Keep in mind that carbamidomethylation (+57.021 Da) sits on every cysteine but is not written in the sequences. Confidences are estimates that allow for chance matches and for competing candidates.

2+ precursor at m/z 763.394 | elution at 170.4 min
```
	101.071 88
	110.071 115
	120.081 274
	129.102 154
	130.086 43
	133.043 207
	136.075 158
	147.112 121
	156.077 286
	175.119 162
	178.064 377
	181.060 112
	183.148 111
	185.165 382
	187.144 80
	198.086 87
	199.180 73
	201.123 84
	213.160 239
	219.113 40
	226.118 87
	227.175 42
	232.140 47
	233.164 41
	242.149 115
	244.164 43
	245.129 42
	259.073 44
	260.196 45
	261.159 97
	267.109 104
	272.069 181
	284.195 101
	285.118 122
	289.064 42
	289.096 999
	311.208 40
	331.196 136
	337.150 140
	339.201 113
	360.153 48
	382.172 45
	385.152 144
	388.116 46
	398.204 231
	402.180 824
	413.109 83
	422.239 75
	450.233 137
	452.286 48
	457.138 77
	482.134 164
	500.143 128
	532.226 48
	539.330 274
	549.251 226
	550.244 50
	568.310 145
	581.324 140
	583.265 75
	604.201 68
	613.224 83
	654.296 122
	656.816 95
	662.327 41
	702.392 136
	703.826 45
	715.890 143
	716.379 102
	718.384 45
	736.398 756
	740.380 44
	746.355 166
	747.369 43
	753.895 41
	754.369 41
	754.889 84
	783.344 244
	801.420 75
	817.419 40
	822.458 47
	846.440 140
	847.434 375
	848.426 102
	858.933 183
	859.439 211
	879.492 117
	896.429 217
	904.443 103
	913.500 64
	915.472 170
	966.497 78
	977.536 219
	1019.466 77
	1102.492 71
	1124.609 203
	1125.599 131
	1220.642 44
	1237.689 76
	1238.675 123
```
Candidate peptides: {"CQLFIQPAGILEH": "99%"}
Intensity explained: 48%
Annotation:
ion	m/z
b2	289.096
b3	402.180
y7	736.398
y8-NH3	847.434
y1	156.077
Imm-F	120.081
y3	398.204
b4	549.251
y9	977.536
a1	133.043
y10	1124.609
b2-NH3	272.069
y5	568.310
b3-NH3	385.152
y8-H2O	846.440
y2	285.118
Imm-H	110.071
QL internal	242.149
IQP internal	339.201
y2-H2O	267.109
GIL internal	284.195
LF internal	261.159
Imm-Q	101.071
QP internal	226.118
precursor-NH3++	754.889
y11	1237.689
IL-CO internal	199.180
b4-NH3	532.226
PAGIL internal	452.286
y7-H2O	718.384
IL internal	227.175
b5	662.327
LF-CO internal	233.164

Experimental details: The sample comes from Homo sapiens. Experimental condition: material: colorectal tissue, microdissected cells (FFPE); clinical group: adenoma. Peptides were fragmented with HCD.